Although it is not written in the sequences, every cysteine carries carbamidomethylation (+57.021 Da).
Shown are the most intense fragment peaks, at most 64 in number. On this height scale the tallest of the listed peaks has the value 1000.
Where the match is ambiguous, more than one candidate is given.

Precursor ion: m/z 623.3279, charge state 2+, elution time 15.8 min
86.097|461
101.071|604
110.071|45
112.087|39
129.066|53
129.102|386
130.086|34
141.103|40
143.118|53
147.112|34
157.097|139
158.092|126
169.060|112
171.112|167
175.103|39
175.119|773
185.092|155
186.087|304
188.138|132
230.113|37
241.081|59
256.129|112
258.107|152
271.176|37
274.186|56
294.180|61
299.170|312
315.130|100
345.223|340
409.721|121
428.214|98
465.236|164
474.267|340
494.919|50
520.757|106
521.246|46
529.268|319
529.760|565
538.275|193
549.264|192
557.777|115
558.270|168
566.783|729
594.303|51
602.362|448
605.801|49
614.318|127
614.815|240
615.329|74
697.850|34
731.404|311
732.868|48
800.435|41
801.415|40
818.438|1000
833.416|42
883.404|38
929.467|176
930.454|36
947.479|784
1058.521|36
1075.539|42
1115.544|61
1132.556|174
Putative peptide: LGQESEKEAVR - confident, 99%
Mods: none; Error: +4.1 ppm; Matched intensity: 81%; Protein match: Uncharacterized protein (DPMN_007433, A0A9D4MVU8); Organism: Dreissena polymorpha; Order not fixed by the main ion series: none
Peak assignments: imm(L/I) at 86.10, imm(Q) at 101.07, imm(R-NH3) at 112.09, a2 at 143.12, y1-NH3 at 158.09, b2 at 171.11, y1 at 175.12, internal GQ at 186.09, internal QE-CO at 230.11, internal QE at 258.11, a3 at 271.18, y2 at 274.19, b3 at 299.17, internal GQE at 315.13, y3 at 345.22, y7++ at 409.72, b4 at 428.21, y8-H2O++ at 465.24, y4 at 474.27, y9-H2O++ at 529.27, y9-NH3++ at 529.76, y9++ at 538.28, y10-H2O++ at 557.78, y10-NH3++ at 558.27, y10++ at 566.78, y5 at 602.36, parent-H2O++ at 614.32, parent-NH3++ at 614.82, y6 at 731.40, y7-NH3 at 801.42, y7 at 818.44, y8-H2O at 929.47, y8-NH3 at 930.45, y8 at 947.48, y9-NH3 at 1058.52, y9 at 1075.54, y10 at 1132.56

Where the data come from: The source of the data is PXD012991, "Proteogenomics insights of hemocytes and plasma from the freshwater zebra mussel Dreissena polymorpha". The sample was obtained from Dreissena polymorpha. The digest was prepared with trypsin. Analysis was carried out on Q Exactive.